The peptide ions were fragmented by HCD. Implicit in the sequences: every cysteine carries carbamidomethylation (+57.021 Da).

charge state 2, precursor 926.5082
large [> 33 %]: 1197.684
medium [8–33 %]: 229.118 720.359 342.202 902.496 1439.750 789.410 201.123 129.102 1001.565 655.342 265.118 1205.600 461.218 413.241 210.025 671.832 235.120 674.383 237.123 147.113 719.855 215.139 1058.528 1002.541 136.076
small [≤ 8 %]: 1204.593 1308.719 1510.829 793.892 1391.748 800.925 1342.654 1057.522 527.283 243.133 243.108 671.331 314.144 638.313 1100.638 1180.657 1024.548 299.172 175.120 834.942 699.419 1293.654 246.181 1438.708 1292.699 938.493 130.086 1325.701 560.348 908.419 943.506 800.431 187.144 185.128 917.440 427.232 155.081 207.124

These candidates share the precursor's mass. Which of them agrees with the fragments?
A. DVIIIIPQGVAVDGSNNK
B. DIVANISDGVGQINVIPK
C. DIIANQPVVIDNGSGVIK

DIIANQPVVIDNGSGVIK, listed as C. Matched b and y ions: 1 for A, 2 for B and 13 for C.

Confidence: very high
Ions assigned:
m/z 147.113: y1 +K
m/z 674.383: y7
m/z 789.410: y8 +D
m/z 902.496: y9 +I
m/z 1001.565: y10 +V
m/z 1100.638: y11 +V
m/z 1197.684: y12 +P
m/z 1510.829: y15 +ANQ
m/z 229.118: b2 +DI
m/z 342.202: b3 +I
m/z 413.241: b4 +A
m/z 527.283: b5 +N
m/z 655.342: b6 +Q
m/z 129.102: y1-H2O
m/z 130.086: y1-NH3
m/z 1180.657: y12-NH3
m/z 1308.719: y13-NH3
m/z 638.313: b6-NH3
m/z 201.123: a2
m/z 185.128: int(IA)
m/z 243.108: int(NQ)
m/z 299.172: int(IAN)
m/z 314.144: int(ANQ)
m/z 427.232: int(IANQ)